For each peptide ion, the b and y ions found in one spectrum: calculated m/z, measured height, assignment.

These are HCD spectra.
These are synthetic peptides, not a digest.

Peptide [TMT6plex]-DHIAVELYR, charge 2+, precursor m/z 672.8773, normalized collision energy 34
175.119 750 y1
333.692 250 b4^2
345.197 1000 b1
383.226 250 b5^2
447.748 875 b6^2
451.266 500 y3
482.256 500 b2
504.290 125 b7^2
595.340 500 b3
666.377 500 b4
679.377 125 y5
750.414 625 y6
765.446 250 b5
863.499 375 y7
894.488 625 b6
1000.557 875 y8
1007.572 250 b7
1170.636 125 b8

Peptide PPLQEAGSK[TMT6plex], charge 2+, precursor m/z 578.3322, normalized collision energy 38
195.113 120 b2
296.187 40 y4^2
308.197 250 b3
376.276 310 y1
424.737 70 y6^2
436.255 300 b4
463.308 250 y2
481.279 30 y7^2
520.329 820 y3
529.806 540 y8^2
565.298 190 b5
591.366 1000 y4
636.335 80 b6
693.357 30 b7
720.409 770 y5
848.468 470 y6
961.552 290 y7
1058.604 140 y8

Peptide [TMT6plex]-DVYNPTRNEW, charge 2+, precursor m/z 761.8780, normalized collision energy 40
205.097 50 y1
345.197 1000 b1
444.266 490 b2
538.290 150 b7^2
595.312 50 b8^2
607.329 440 b3
659.833 100 b9^2
705.331 20 y5
721.372 700 b4
802.384 160 y6
818.425 30 b5
916.427 80 y7
919.472 60 b6
1079.490 110 y8
1178.559 240 y9

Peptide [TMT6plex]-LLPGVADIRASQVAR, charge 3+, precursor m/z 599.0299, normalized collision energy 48
175.119 600 y1
246.156 90 y2
343.254 1000 b1
345.224 60 y3
450.772 650 y8^2
456.338 590 b2
473.283 40 y4
508.286 10 y9^2
553.391 20 b3
560.315 150 y5
582.869 20 b9^2
593.339 10 y11^2
610.413 320 b4
621.849 10 y12^2
631.352 380 y6
670.376 90 y13^2
725.933 20 b12^2
726.918 20 y14^2
780.518 20 b6
895.545 70 b7
900.537 10 y8

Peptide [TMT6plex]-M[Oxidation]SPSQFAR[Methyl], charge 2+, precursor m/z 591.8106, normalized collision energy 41
189.135 1000 y1
260.172 60 y2
360.195 30 y6^2
377.206 80 b1
407.240 40 y3
464.238 80 b2
535.299 80 y4
622.331 60 y5
648.322 100 b4
719.383 840 y6
776.381 130 b5
806.416 470 y7
923.449 40 b6

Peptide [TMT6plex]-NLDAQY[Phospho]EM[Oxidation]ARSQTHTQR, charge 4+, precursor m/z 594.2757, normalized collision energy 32
175.119 170 y1
271.146 50 y4^2
303.178 30 y2
344.213 210 b1
404.225 160 y3
454.218 30 y11^3
457.297 310 b2
507.265 50 y8^2
535.228 80 y12^3
541.284 100 y4
542.784 120 y9^2
572.324 1000 b3
577.914 80 y13^3
601.593 70 y14^3
616.302 160 y10^2
643.361 570 b4
680.823 310 y11^2
802.338 500 y12^2
802.852 410 b11^2
866.367 70 y13^2
866.882 100 b12^2

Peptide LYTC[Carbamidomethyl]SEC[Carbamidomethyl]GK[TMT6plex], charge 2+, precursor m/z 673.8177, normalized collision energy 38
277.155 410 b2
376.276 300 y1
378.202 130 b3
433.297 880 y2
485.220 60 y6^2
593.328 1000 y3
722.370 530 y4
809.402 980 y5
969.433 310 y6
1070.481 340 y7